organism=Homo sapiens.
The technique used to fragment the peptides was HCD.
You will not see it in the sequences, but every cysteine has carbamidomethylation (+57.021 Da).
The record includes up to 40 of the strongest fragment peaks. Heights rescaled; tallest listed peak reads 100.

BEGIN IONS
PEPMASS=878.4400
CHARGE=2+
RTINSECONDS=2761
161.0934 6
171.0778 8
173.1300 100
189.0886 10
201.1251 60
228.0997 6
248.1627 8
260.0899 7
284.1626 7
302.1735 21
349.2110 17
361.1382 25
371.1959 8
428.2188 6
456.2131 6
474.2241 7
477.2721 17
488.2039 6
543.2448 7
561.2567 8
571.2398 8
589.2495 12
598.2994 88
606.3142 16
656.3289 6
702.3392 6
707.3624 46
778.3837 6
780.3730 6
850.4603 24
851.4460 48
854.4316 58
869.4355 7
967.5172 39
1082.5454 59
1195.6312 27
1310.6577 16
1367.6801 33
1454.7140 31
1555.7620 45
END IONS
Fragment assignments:
- 161.09: TS-CO internal
- 171.08: TS-H2O internal
- 173.13: a2
- 189.09: TS internal
- 201.13: b2
- 248.16: y2
- 260.09: SGD internal
- 284.16: b3-H2O
- 302.17: b3
- 349.21: y3
- 361.14: TSGD internal
- 371.20: b4-H2O
- 428.22: b5-H2O
- 477.27: y4
- 543.24: b6-H2O
- 561.26: b6
- 606.31: y5
- 656.33: b7-H2O
- 707.36: y6
- 778.38: y14(2+)
- 854.43: y7
- 869.44: precursor-H2O(2+)
- 967.52: y8
- 1082.55: y9
- 1195.63: y10
- 1310.66: y11
- 1367.68: y12
- 1454.71: y13
- 1555.76: y14
Peptide call: TVTSGDLDLFTEQTTK
Confidence in the match: 0.99
Also possible: -
Chemical formula: C75H122N18O30
Calculated mass: 1754.8574 Da
Mass error: +4.6 ppm
Bond coverage: 13 of 15
Taxon: Homo sapiens
Precursor neutral mass: 1754.865 Da